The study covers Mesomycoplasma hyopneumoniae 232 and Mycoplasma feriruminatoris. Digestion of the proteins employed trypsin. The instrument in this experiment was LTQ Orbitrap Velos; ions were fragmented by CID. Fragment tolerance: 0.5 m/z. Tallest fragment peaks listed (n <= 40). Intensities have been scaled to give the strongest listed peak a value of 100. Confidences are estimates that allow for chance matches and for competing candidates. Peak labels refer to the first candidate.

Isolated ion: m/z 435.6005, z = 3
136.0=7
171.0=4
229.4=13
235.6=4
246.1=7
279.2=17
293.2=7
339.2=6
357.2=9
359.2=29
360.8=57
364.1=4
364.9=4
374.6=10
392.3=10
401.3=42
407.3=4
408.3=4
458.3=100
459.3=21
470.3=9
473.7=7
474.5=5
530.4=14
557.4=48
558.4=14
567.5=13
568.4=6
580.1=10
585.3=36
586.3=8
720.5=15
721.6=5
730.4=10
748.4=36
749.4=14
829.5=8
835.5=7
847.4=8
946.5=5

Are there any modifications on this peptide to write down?
Nope.

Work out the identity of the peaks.
246.1 [y2 +VK], 359.2 [y3 +L], 458.3 [y4 +V], 557.4 [y5 +V], 279.2 [y5++], 720.5 [y6 +Y], 360.8 [y6++], 835.5 [y7 +D], 171.0 [b2 +VA], 357.2 [b4 +SV], 470.3 [b5 +L], 585.3 [b6 +D], 293.2 [b6++], 748.4 [b7 +Y], 374.6 [b7++], 847.4 [b8 +V], 946.5 [b9 +V], 473.7 [b9++], 530.4 [b10++ +L], 580.1 [b11++ +V], 339.2 [b4-H2O], 730.4 [b7-H2O], 829.5 [b8-H2O], 136.0 [immonium Y], 459.3 [y4 isotope], 558.4 [y5 isotope], 586.3 [b6 isotope], 721.6 [y6 isotope], 749.4 [b7 isotope]

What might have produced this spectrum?
VASVLDYVVLVK (prob. 99%)

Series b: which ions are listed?
b2, b4, b5, b6, b7, b8, b9, b10 and b11.

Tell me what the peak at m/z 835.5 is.
Peak at m/z 835.5, assigned y7: the last 7 residues (DYVVLVK), charge 1+.